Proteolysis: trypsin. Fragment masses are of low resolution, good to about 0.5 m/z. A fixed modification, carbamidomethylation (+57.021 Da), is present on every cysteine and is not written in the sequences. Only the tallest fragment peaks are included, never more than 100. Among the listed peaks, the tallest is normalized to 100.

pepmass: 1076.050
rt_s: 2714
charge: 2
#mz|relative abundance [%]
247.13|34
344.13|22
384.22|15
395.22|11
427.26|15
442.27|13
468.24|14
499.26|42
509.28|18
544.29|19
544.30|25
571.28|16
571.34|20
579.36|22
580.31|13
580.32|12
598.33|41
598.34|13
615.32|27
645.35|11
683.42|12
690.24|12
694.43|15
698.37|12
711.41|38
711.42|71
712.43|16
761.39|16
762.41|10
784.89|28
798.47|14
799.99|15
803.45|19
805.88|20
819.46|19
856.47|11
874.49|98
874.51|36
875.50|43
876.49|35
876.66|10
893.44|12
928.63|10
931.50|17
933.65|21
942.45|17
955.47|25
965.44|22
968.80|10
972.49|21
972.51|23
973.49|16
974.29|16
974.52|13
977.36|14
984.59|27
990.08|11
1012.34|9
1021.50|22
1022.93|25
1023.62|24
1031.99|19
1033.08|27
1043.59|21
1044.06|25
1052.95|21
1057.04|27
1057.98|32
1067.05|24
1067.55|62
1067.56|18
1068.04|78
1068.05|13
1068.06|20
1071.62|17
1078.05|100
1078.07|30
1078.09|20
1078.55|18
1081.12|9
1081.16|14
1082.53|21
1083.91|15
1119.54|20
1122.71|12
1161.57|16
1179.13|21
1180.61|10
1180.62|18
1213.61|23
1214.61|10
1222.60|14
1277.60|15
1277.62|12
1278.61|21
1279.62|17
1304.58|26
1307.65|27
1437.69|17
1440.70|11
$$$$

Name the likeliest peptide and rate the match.
AGIGLSVIYGTM(+15.99)PTETINAAR
Estimated probability: 99%
Could also be: none found

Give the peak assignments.
384.22	a5
499.26	b6
544.30	y5
598.33	b7
645.35	y6
683.42	a8
711.42	b8
712.43	b8 isotope
856.47	b9-H2O
874.49	b9
931.50	b10
955.47	y9-NH3 or y18 2+
972.51	y9
973.49	y9 isotope
1067.05	precursor-H2O 2+
1068.04	precursor-NH3 2+
1119.54	y10
1161.57	b12-H2O
1277.60	y12
1440.70	y13

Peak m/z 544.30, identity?
The ion at m/z 544.30 is y5, corresponding to the last 5 residues (INAAR), charge 1+.

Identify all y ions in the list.
y5, y6, y9, y10, y12 and y13.

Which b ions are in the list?
b6, b7, b8, b9 and b10.